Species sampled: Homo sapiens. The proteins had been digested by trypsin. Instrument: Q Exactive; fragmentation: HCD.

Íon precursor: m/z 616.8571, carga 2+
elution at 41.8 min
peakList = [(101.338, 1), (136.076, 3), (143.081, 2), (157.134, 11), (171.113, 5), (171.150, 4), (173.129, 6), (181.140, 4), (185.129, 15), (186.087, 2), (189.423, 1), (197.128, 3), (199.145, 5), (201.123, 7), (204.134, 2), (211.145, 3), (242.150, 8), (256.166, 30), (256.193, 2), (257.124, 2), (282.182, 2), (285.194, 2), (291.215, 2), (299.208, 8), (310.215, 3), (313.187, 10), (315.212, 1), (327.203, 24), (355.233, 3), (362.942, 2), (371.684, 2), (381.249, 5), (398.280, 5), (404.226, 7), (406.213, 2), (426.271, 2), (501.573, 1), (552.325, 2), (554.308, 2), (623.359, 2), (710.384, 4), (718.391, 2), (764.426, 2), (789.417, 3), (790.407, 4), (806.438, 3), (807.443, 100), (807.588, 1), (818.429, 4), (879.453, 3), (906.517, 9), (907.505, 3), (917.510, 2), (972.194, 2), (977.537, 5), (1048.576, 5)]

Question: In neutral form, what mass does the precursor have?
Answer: 1231.700 Da, where the mass equals 2 times (m/z − 1.00728).

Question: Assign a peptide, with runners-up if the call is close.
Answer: ALAAVPSAGSVQR[Label:13C(6)]
Est. probability: 99%

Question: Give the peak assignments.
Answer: 143.081 internal AA, 157.134 a_2, 171.113 internal AV, 181.140 y_1, 185.129 b_2, 197.128 internal VP, 242.150 internal AAV, 256.166 b_3, 299.208 a_4, 327.203 b_4, 355.233 internal LAAV, 398.280 a_5, 404.226 y_8^2, 426.271 b_5, 552.325 y_5, 623.359 y_6, 710.384 y_7, 790.407 y_8-NH3, 807.443 y_8, 906.517 y_9, 977.537 y_10, 1048.576 y_11

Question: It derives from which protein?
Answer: Protein scribble homolog (SCRIB, Q14160), residues 1270 to 1282.

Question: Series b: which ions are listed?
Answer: b2, b3, b4 and b5.

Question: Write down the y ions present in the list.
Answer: y1, y5, y6, y7, y8, y9, y10 and y11.